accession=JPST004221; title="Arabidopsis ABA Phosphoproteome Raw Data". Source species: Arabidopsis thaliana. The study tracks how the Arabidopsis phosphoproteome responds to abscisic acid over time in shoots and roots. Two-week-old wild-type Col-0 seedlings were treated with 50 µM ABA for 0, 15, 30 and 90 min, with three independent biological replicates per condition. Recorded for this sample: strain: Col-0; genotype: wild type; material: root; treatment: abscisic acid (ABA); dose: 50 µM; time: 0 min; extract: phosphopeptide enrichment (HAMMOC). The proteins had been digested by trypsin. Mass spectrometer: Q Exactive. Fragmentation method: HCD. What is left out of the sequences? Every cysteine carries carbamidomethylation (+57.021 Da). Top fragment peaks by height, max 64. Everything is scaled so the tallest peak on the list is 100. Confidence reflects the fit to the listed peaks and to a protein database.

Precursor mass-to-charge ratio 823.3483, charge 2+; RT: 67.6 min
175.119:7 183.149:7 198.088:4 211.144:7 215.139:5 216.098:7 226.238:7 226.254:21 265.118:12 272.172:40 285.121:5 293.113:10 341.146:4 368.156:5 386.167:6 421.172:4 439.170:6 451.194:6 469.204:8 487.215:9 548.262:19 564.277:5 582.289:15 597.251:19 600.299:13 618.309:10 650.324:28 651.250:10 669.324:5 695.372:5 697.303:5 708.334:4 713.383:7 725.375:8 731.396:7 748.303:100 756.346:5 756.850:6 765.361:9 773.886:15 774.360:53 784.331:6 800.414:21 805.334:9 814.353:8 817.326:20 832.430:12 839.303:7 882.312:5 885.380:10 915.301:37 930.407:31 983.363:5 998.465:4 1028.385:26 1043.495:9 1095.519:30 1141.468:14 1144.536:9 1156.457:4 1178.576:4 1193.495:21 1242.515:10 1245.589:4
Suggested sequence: AGSSTTLLS[Phospho]PPDS[Phospho]PR
Confidence in the match: 0.99
Elemental formula: C62H106N18O30P2
Intensity explained: 60%
Observed mass: 1644.682 Da
Annotated peaks: y1 175.12, y2 272.17, y3 439.17, y5 651.25, y6 748.30, y7 915.30, y8 1028.39, y9 1141.47, y10 1242.52, b3 216.10, b7 618.31, b8 731.40, y6-H3PO4 650.32, y7-H3PO4 817.33, y8-H3PO4 930.41, y9-H3PO4 1043.50, y10-H3PO4 1144.54, y11-H3PO4 1245.59, b3-H2O 198.09, b4-H2O 285.12, b5-H2O 386.17, b6-H2O 487.22, b7-H2O 600.30, b8-H2O 713.38, b9-H3PO4 800.41, parent-H3PO4++ 774.36, internal-TL 215.14